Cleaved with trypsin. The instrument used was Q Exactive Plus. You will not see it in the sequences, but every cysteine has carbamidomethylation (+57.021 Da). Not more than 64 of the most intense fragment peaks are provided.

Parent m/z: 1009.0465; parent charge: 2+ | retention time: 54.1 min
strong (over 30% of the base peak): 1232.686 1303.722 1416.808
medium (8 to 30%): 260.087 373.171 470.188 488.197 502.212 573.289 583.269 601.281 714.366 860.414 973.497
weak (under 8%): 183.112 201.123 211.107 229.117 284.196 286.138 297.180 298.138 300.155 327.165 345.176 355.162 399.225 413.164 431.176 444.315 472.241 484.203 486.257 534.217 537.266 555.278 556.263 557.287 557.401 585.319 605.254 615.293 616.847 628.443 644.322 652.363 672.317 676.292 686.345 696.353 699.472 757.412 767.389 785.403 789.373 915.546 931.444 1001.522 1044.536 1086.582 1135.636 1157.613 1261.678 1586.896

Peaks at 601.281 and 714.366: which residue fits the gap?
The separation is 113.085, consistent with leucine or isoleucine (L/I) at residue mass 113.084.

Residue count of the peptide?
The peptide has 20 residues.

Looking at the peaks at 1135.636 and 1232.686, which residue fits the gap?
Delta = 97.050; match: proline (P) (residue mass 97.053).

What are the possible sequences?
1) EVSDGIIAPGYSEAALALLK	99%

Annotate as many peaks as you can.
{"y(4)+": 444.315, "y(5)+": 557.401, "y(6)+": 628.443, "y(7)+": 699.472, "y(9)+": 915.546, "y(11)+": 1135.636, "y(12)+": 1232.686, "y(12)++": 616.847, "y(13)+": 1303.722, "y(13)++": 652.363, "y(14)+": 1416.808, "y(16)+": 1586.896, "b(2)+": 229.117, "b(4)+": 431.176, "b(5)+": 488.197, "b(6)+": 601.281, "b(7)+": 714.366, "b(8)+": 785.403, "b(2)-H2O+": 211.107, "b(3)-H2O+": 298.138, "b(4)-H2O+": 413.164, "b(5)-H2O+": 470.188, "b(6)-H2O+": 583.269, "b(7)-H2O+": 696.353, "b(8)-H2O+": 767.389, "a(2)+": 201.123, "a(6)+": 573.289, "a(8)+": 757.412, "internal-SDG": 260.087, "internal-GII": 284.196, "internal-DGI": 286.138, "internal-SDGI": 373.171, "internal-DGII": 399.225, "internal-PGYSE": 534.217, "internal-PGYSEA": 605.254}